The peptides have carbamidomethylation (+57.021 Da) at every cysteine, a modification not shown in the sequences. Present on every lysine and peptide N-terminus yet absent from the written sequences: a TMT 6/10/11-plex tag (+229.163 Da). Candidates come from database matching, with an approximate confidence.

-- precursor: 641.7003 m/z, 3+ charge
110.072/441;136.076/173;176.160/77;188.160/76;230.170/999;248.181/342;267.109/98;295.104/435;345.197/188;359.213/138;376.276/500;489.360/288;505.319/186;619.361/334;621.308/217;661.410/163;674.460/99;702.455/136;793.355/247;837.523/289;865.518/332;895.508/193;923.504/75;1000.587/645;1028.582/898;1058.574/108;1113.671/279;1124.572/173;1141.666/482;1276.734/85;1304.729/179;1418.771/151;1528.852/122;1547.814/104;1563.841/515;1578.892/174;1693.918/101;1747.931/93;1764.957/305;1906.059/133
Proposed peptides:
#1 DKYYIYNEK (confidence 99%)
Error: +1.7 ppm
Matched intensity: 62%
Bond coverage: 8 of 8
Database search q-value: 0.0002
Observed mass: 1922.079 Da
Order taken from the database: none
Peaks accounted for: [(136.076, "Y immonium"), (230.170, "whole tag"), (345.197, "b1"), (376.276, "y1"), (505.319, "y2"), (619.361, "y3"), (674.460, "a2"), (702.455, "b2"), (837.523, "a3"), (865.518, "b3"), (895.508, "y5"), (1000.587, "a4"), (1028.582, "b4"), (1058.574, "y6"), (1113.671, "a5"), (1141.666, "b5"), (1276.734, "a6"), (1304.729, "b6"), (1418.771, "b7"), (1547.814, "b8"), (1578.892, "y8")]

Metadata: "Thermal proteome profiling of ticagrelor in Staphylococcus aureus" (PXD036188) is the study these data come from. Material from Staphylococcus aureus was analysed. Recorded for this sample: tmt mix: ticagrelor doses and temperatures (2D thermal proteome profiling). Proteins were cut into peptides with trypsin. Instrument of acquisition: Q Exactive.